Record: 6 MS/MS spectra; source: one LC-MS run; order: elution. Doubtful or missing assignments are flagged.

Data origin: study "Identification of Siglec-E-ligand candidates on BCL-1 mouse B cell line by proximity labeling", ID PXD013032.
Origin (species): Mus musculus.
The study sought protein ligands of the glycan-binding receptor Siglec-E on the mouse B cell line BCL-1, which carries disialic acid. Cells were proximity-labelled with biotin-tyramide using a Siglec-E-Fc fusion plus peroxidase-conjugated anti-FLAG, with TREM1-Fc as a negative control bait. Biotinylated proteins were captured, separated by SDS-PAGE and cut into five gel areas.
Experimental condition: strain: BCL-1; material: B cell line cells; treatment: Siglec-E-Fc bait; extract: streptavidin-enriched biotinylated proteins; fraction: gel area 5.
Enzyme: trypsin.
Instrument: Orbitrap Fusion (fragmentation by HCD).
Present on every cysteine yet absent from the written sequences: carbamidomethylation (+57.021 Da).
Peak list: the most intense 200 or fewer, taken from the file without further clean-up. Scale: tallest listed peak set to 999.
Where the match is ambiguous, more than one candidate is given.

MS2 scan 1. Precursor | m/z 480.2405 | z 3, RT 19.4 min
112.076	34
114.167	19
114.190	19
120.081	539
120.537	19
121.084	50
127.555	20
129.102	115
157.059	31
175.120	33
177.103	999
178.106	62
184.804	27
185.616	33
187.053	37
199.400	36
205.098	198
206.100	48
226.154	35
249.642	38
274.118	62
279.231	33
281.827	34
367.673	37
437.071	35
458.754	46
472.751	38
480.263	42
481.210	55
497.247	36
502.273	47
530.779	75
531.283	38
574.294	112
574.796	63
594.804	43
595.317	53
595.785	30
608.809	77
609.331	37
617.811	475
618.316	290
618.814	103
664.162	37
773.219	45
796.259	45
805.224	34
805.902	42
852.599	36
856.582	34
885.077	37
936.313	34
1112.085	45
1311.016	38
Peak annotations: y1 = 175.120, y9++ = 458.754, y10++ = 502.273, y11++ = 530.779, y12++ = 574.294, y13++ = 617.811, b2 = 205.098, y13-H2O++ = 608.809, b3-H2O = 274.118, a2 = 177.103, immonium F = 120.081, immonium F isotope = 121.084, a2 isotope = 178.106, b2 isotope = 206.100, y11++ isotope = 531.283, y12++ isotope = 574.796, y13++ isotope = 618.316, y13++ 2nd isotope = 618.814
Sequence: GFSSGSAVVS(+27.99)GGSRR
ID confidence: 0.20
Runners-up: GFSSGSAVVSGGS(+27.99)RR [0.15]

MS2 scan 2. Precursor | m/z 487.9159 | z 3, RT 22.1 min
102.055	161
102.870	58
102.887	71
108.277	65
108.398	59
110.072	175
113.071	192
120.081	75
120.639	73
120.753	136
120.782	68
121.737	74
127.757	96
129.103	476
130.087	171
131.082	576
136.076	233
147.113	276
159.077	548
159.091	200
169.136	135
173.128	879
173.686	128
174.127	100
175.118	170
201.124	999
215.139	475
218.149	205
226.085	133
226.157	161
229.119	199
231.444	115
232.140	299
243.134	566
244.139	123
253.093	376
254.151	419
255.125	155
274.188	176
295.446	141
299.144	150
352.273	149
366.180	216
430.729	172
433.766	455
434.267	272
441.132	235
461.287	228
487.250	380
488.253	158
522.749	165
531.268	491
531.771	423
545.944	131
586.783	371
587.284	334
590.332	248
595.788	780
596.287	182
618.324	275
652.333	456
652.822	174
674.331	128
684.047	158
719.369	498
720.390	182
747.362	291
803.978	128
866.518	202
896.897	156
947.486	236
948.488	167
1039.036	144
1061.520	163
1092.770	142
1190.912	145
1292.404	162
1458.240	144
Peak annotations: y1 = 175.118, y2 = 232.140, y4 = 461.287, y5 = 590.332, y6 = 719.369, y8 = 947.486, y9 = 1061.520, y9++ = 531.268, y10++ = 595.788, y11++ = 652.333, b2 = 159.077, y9-NH3++ = 522.749, y10-H2O++ = 586.783, b3-H2O = 254.151, a2 = 131.082, immonium E = 102.055, y9++ isotope = 531.771, y10-H2O++ isotope = 587.284, y10++ isotope = 596.287, y8 isotope = 948.488
Sequence: ASLENS(+27.99)LEETKGR
ID confidence: 0.65
Runners-up: ASLENSLEET(+27.99)KGR [0.10]

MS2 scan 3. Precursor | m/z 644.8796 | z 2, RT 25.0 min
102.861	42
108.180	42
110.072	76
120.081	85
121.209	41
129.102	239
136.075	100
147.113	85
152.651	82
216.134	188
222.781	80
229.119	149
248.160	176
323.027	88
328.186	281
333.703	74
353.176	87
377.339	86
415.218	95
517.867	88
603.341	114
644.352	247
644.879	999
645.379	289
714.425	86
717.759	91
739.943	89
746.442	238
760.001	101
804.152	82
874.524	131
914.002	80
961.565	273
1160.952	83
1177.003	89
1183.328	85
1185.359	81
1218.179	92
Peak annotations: y1 = 147.113, y2 = 248.160, y7 = 746.442, y8 = 874.524, y9 = 961.565, b2 = 229.119, b3 = 328.186, b4 = 415.218, y1-H2O = 129.102, p++ = 644.879, p++ isotope = 645.379
Sequence: (+27.99)-SLVSKGTLVQTK
ID confidence: 0.80
Runners-up: S(+27.99)LVSKGTLVQTK [0.10]

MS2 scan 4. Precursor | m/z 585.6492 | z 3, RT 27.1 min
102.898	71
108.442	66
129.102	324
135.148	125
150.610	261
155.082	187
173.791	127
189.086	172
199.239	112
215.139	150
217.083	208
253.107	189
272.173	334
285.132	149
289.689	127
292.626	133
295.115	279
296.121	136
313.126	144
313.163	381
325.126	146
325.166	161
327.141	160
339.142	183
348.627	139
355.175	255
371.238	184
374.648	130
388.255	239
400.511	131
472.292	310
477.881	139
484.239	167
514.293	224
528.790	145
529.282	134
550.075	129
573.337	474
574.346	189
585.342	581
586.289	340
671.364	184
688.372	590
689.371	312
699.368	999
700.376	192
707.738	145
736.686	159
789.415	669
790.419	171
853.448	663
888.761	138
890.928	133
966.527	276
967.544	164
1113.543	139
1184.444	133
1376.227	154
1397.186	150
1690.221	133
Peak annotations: y2 = 272.173, y3 = 371.238, y4 = 472.292, y5 = 573.337, y6 = 688.372, y7 = 789.415, y10++ = 528.790, b6 = 699.368, b8 = 853.448, b9 = 966.527, b5-NH3++ = 285.132, internal-PG = 155.082, internal-TD-CO = 189.086, internal-LT = 215.139, internal-TD = 217.083, internal-PGLTD = 484.239, y5 isotope = 574.346, y6 isotope = 689.371, b6 isotope = 700.376, y7 isotope = 790.419
Sequence: KGEK(+27.99)DIPGLTDTTVPR
ID confidence: 0.80
Runners-up: K(+27.99)GEKDIPGLTDTTVPR [0.05]

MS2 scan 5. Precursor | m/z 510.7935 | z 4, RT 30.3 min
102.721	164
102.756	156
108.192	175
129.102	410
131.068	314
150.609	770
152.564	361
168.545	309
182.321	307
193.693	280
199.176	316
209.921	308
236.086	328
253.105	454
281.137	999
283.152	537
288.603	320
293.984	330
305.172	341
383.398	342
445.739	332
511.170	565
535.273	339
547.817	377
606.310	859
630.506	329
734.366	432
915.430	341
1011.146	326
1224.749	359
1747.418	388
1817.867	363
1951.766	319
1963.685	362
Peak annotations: y5 = 535.273, y6 = 606.310, y7 = 734.366, b2++ = 129.102, b11++ = 547.817
Sequence: KKPAGPSVSELIVQAVSSS(+27.99)K
ID confidence: 0.15
Runners-up: KKPAGPSVSELIVQAVS(+27.99)SSK [0.15]; KKPAGPSVSELIVQAVSS(+27.99)SK [0.15]

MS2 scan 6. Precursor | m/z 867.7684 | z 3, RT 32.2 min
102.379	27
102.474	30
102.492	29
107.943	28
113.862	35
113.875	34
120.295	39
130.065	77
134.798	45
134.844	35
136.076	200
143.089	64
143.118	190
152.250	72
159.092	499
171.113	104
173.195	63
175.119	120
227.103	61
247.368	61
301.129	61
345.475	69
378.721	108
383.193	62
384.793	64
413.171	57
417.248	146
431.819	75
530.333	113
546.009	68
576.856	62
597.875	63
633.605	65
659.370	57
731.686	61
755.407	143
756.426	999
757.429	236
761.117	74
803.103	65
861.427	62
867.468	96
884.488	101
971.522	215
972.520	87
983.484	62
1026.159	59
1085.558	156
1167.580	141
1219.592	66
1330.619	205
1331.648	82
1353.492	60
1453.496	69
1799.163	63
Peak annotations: y1 = 175.119, y3 = 417.248, y4 = 530.333, y5 = 659.370, y6 = 756.426, y6++ = 378.721, y7 = 884.488, y8 = 971.522, y9 = 1085.558, b2 = 171.113, b7 = 755.407, b11 = 1167.580, b12 = 1330.619, a2 = 143.118, internal-PE = 227.103, internal-WN = 301.129, internal-PDAE = 413.171, immonium Y = 136.076, immonium W = 159.092, y6 isotope = 757.429, y8 isotope = 972.520
Sequence: AVT(+27.99)ELGRPDAEYWNSQPEILER
ID confidence: 0.35
Runners-up: (+27.99)-AVTELGRPDAEYWNSQPEILER [0.05]